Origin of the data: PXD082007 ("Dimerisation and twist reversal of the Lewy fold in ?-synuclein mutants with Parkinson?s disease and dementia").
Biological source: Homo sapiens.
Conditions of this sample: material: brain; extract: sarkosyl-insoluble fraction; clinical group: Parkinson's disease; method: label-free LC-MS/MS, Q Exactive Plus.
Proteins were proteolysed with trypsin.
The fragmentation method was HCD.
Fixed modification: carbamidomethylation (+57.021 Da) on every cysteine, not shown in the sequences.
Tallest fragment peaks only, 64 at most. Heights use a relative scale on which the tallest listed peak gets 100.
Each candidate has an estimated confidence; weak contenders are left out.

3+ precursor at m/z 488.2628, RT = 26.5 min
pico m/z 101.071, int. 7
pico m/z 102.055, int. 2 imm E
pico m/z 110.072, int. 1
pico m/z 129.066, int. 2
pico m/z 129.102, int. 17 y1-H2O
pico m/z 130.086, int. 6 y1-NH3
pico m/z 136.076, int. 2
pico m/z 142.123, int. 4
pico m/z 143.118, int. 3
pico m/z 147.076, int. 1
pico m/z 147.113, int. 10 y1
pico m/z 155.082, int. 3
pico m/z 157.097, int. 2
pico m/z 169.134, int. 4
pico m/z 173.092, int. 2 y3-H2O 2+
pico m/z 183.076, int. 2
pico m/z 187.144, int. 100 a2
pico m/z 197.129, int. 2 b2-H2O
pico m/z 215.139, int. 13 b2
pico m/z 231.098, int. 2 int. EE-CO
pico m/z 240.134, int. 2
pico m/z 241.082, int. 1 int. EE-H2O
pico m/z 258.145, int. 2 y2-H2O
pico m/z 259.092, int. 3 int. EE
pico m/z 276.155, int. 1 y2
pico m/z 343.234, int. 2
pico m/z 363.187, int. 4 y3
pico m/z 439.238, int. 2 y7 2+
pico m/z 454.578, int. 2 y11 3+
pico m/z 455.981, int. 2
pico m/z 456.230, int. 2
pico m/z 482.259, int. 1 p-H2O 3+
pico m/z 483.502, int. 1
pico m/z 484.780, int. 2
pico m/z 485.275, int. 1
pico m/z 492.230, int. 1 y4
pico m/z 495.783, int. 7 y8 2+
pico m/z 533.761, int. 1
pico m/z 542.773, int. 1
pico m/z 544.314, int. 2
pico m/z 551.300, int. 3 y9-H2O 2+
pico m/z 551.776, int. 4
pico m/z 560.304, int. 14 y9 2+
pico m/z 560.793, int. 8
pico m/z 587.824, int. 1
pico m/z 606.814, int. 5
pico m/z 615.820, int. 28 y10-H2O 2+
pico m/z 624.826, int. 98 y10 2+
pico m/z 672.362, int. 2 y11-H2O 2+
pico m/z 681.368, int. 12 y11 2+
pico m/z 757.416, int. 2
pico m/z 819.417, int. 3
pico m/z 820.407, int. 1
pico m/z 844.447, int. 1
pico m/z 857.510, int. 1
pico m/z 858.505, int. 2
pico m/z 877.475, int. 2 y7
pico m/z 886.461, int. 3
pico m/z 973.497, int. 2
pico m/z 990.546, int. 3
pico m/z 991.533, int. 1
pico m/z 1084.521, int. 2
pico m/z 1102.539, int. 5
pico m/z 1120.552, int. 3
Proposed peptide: TIEELTRKESEK (prob. 99%)
Modified residues: none; Elemental formula: C61H107N17O24; Theoretical neutral mass: 1461.7675 Da; Precursor error: -0.6 ppm; Intensity explained: 78%; Backbone bonds with an ion: 9 of 11; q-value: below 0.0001; Observed mass: 1461.767 Da; Order not fixed by the main ion series: T6-K8